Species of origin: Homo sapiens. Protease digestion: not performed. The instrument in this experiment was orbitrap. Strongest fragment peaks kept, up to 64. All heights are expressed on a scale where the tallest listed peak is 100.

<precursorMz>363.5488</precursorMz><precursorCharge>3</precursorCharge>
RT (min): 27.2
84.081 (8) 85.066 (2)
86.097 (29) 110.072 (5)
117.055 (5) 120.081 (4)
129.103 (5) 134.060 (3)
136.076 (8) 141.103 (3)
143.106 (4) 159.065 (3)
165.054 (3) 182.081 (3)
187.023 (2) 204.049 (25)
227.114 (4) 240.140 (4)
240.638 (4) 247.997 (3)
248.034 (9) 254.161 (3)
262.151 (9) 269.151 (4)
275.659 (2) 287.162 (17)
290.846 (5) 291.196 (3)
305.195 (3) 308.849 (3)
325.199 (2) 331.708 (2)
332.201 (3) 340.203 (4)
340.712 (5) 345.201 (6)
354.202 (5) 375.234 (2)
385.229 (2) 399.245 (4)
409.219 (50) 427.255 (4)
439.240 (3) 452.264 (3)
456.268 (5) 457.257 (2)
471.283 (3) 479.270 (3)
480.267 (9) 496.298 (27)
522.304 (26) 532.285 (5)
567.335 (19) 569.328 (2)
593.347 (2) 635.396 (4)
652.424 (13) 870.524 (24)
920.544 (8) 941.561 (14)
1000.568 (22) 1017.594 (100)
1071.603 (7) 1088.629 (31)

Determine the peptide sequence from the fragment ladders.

The precursor ion at m/z 363.5488 carries charge 3+, so its neutral mass is 1087.625 Da.

y series, C-terminal residue first, counted from water plus a proton (19.018):
y 409.219: +390.201 = a gap, not read here
y 522.304: +113.085 = L/I
y 920.544: +398.240 = a gap, not read here
y 1017.594: +97.050 = P
How far from the last y ion to MH+? 71.04 = A

With a proton (1.007) as the starting point, the b ladder from the N-terminus reads:
b 325.199: +324.192 = a gap, not read here
b 439.240: +114.041 = N
b 567.335: +128.095 = K

Given the precursor mass, the b ion at 325.199 and the y ion at 920.544 break bonds that are 156.10 apart: R

What the steps support is APRNKL(390.201 Da); they leave the rest open. Each L may be isoleucine.

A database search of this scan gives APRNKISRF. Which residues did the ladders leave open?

390.201: SRF, 390.202 by calculation
The whole peptide comes to 1087.625 Da, against 1087.625 measured.

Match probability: 0.99
Labelled peaks: 409.219 [y3]; 522.304 [y4]; 920.544 [y7]; 1017.594 [y8]; 325.199 [b3]; 439.240 [b4]; 567.335 [b5]; 340.712 [b6++]; 452.264 [y7-NH3++]; 1000.568 [y8-NH3]; 275.659 [b5-NH3++]; 331.708 [b6-H2O++]; 332.201 [b6-NH3++]; 141.103 [a2]; 1088.629 [prec]; 254.161 [internal PR]; 399.245 [internal RNK]; 496.298 [internal PRNK]; 84.081 [imm(K-NH3)]; 86.097 [imm(L/I)]; 120.081 [imm(F)]